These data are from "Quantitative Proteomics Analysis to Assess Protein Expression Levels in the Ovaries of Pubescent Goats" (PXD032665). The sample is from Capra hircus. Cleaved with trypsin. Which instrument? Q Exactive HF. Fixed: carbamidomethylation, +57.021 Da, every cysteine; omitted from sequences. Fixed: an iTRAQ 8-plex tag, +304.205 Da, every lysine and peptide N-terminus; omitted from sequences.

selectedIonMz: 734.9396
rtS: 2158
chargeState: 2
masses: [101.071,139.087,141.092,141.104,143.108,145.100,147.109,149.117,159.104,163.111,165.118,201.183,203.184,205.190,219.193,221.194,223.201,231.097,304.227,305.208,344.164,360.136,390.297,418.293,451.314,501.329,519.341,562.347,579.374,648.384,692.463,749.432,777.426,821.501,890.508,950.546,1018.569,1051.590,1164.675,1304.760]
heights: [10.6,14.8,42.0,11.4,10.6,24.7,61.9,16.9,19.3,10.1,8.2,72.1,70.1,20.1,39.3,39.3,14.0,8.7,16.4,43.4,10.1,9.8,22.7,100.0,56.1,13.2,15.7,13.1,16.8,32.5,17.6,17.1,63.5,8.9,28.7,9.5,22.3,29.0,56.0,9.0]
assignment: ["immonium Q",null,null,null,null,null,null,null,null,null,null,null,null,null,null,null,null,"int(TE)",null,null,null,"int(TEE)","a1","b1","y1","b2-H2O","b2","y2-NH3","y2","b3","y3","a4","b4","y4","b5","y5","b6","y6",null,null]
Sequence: ITEELQK
Confidence in the match: highly likely
PTMs: only the fixed ones
Molecular formula: C51[13C]14H113N15[15N]2O20
Monoisotopic mass: 1467.8758 Da
Precursor mass error: -7.6 ppm
Explained intensity: 45%
Cleavages seen: 6 of 6